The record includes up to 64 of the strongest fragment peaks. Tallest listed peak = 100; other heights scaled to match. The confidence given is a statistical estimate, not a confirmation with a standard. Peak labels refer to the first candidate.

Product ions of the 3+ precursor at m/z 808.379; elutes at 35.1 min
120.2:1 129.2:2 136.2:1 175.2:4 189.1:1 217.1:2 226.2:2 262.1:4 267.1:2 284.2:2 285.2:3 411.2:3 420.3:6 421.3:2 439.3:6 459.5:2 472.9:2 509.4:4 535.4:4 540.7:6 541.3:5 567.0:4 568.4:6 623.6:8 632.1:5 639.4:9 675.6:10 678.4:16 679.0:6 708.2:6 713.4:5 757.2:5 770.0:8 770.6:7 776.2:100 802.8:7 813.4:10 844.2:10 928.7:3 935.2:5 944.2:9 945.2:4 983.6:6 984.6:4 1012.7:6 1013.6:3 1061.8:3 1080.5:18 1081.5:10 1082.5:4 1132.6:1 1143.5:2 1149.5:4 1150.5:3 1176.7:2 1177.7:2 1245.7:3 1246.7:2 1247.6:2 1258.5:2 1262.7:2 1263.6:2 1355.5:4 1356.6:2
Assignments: 175.2 y1 | 420.3 y4 | 535.4 y5 | 813.4 y7 | 983.6 y9 | 1080.5 y10 | 1247.6 y11 | 928.7 y17++ | 1061.8 y19++ | 439.3 b4 | 568.4 b5 | 639.4 b6 | 1176.7 b11 | 1149.5 y11-H3PO4 | 1262.7 y12-H3PO4 | 632.1 y12-H3PO4++ | 844.2 y16-H3PO4++ | 944.2 y18-H3PO4++ | 1012.7 y19-H3PO4++ | 675.6 y19-H3PO4+++ | 284.2 b3-H2O | 1245.7 b12-H3PO4 | 623.6 b12-H3PO4++ | 757.2 b15-H3PO4++ | 776.2 prec-H3PO4+++ | 136.2 immonium Y | 984.6 y9 isotope | 1081.5 y10 isotope | 1150.5 y11-H3PO4 isotope | 1246.7 b12-H3PO4 isotope | 1263.6 y12-H3PO4 isotope
Sequence: STLHEAPKAQLS[Phospho]PGLYDDSSAR
Conf.: 98%
PTMs: phosphorylation on S12; Chemical formula: C100H160N29O39P; Calculated monoisotopic mass: 2422.1166 Da; Cleavages seen: 11 of 21; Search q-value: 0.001; From protein: Nuclear receptor corepressor 1 (Ncor1, Q60974); Protein positions: 1470-1491; Order not fixed by the main ion series: S1-L3, P7-L11, G14-L15, Y16-D17, S19-A21

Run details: Biological source: Mus musculus. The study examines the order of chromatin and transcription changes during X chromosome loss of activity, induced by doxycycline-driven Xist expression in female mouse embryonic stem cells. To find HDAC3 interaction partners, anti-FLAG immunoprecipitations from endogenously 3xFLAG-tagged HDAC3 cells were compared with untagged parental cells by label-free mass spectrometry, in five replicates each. Conditions of this sample: strain: TX1072 female embryonic stem cell line or derived clone; material: embryonic stem cell nuclear extract; extract: anti-FLAG immunoprecipitation, on-bead digest. The proteins underwent trypsin digestion. Mass spectrometer Orbitrap Fusion, fragmentation HCD. Fragment masses are of low resolution, good to about 0.5 m/z.